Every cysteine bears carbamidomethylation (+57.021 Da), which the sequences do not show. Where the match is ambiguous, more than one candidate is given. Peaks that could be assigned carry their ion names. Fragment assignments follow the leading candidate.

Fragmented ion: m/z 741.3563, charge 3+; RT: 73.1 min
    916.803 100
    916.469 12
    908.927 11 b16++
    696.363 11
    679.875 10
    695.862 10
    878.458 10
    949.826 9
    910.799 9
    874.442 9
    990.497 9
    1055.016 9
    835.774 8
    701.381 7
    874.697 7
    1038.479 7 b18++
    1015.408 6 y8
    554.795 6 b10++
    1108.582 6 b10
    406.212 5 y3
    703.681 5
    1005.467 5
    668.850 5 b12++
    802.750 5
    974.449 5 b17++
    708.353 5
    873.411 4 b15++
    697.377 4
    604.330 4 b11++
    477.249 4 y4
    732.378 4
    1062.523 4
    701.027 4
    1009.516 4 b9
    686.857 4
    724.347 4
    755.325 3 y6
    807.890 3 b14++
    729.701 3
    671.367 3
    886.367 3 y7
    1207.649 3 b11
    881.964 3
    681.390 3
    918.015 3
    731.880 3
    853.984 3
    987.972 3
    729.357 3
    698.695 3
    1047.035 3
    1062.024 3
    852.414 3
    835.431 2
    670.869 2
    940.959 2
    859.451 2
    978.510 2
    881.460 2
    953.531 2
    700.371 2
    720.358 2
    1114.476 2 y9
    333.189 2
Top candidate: IVEVVSHMNVVEMM[Oxidation]MAMQK, more likely than not, 75%; or IVEVVSHMNVVEMMM[Oxidation]AMQK, less likely, 15%; or IVEVVSHMNVVEM[Oxidation]MMAMQK, less likely, 5%
The doubt is over which residue is modified.
Observed mass: 2221.047 Da

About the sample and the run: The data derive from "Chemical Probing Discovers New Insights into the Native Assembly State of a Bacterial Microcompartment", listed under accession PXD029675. The sample analysed here came from Salmonella enterica subsp. enterica serovar Typhimurium str. LT2. Sample details: strain: LT2; treatment: DSSO cross-linker. Protein digestion was performed with trypsin. How were the spectra acquired? On Orbitrap Fusion Lumos, using CID.